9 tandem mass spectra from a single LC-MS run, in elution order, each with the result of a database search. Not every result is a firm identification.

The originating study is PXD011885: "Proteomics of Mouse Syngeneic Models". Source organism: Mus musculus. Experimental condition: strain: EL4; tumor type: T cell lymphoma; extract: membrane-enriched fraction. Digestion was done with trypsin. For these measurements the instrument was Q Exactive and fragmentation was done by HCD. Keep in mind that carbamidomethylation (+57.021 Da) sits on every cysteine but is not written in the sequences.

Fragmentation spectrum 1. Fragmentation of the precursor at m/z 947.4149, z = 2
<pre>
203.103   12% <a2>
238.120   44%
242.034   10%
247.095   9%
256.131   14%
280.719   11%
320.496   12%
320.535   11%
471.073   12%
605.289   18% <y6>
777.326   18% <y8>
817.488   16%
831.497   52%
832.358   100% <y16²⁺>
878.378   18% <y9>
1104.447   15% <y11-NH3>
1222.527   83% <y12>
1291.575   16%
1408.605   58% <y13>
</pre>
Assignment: TEPSAWTQDTGDTNAN[Deamidated]GK
Certainty: 60%
Could also be: TEPSAWTQDTGDTN[Deamidated]ANGK (30%)
Too few site-determining ions to place the modification firmly.

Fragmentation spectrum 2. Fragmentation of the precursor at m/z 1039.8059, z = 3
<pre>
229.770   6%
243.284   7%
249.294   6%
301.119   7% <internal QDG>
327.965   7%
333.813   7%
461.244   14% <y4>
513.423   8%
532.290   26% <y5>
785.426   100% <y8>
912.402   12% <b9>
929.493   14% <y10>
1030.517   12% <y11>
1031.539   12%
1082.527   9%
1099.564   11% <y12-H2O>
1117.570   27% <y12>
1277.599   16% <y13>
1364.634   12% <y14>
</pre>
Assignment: SSSPSEHLSPQQDGVDTSCSTGSPGVATANR at M+1
Certainty: 90%

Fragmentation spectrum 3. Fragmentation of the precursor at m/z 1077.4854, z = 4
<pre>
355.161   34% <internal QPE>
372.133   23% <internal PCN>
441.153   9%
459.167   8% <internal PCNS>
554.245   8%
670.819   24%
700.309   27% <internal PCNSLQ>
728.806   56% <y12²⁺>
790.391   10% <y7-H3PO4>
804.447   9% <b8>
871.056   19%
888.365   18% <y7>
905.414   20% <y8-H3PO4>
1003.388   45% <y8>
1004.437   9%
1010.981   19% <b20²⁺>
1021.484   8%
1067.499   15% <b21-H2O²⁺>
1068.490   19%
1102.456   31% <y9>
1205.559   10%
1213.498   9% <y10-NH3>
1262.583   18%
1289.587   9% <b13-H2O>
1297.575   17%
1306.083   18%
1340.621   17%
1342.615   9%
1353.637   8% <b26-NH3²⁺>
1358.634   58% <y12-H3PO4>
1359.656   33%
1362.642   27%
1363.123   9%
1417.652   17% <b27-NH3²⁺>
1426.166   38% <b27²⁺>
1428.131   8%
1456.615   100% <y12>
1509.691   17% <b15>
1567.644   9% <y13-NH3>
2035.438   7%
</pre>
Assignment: GPIQTLGHTDESASDKGPTQMPCNSLQPEQVDSFQSS[Phospho]PR
Certainty: 40%
Could also be: GPIQTLGHTDESASDKGPTQMPCNSLQPEQVDSFQS[Phospho]SPR (15%)
Too few site-determining ions to place the modification firmly.

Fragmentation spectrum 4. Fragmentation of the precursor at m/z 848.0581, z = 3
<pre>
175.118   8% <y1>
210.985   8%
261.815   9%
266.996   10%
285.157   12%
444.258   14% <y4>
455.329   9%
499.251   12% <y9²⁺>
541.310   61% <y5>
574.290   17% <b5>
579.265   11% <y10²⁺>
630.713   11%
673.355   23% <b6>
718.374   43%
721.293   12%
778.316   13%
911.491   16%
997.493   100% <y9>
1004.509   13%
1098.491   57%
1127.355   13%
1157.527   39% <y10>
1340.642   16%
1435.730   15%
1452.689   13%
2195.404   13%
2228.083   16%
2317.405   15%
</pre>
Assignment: PALYEVPDGEWQCPACQPPTAR
Certainty: 90%

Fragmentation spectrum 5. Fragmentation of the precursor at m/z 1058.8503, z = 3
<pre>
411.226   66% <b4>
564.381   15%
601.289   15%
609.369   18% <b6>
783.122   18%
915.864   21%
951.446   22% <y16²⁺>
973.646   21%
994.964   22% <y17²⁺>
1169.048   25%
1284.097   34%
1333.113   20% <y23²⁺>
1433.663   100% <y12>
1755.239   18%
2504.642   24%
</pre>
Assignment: PVVDVVTELSFSPEEIPVHEVECSYSAR
Certainty: 60%

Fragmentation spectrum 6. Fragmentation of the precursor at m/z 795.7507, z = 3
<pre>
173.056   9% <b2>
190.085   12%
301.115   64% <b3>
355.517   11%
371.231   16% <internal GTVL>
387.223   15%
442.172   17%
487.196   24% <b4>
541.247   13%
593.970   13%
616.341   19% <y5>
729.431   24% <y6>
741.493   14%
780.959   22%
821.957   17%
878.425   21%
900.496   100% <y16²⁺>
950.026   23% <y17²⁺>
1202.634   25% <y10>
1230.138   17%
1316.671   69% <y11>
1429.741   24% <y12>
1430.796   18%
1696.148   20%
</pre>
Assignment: N[Deamidated]GQWVGTVLLNACEIIERPSK
Certainty: 90%

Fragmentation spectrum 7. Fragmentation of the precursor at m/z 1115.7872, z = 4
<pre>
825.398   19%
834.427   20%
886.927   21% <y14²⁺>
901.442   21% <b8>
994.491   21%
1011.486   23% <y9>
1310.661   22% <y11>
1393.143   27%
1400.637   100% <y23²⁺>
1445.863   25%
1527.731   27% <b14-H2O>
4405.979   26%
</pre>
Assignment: LVSMQVENPMESSILPDDIDDEEVWLYWIDSNKEPHGK at M+2
Certainty: 60%

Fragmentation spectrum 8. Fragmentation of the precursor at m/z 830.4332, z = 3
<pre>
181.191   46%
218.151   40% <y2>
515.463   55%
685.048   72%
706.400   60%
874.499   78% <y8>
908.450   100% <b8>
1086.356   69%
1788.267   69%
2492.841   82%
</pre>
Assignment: THVDILNDFTLDVMEELTALAK at M+1
Certainty: 60%

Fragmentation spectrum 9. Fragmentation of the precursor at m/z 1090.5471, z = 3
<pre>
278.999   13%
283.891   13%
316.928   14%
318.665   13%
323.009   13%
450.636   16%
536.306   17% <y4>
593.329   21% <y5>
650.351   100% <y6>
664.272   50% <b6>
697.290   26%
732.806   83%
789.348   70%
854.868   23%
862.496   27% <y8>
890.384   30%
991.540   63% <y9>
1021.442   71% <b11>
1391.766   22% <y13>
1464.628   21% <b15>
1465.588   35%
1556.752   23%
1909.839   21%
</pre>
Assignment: M[Oxidation]FQST[Dehydrated]AGSGGVQEDALMAVSTLVEVLGGEFLK
Certainty: 15%
Could also be: M[Oxidation]FQS[Dehydrated]TAGSGGVQEDALMAVSTLVEVLGGEFLK (10%); M[Oxidation]FQSTAGS[Dehydrated]GGVQEDALMAVSTLVEVLGGEFLK (10%)
Too few site-determining ions to place the modification firmly.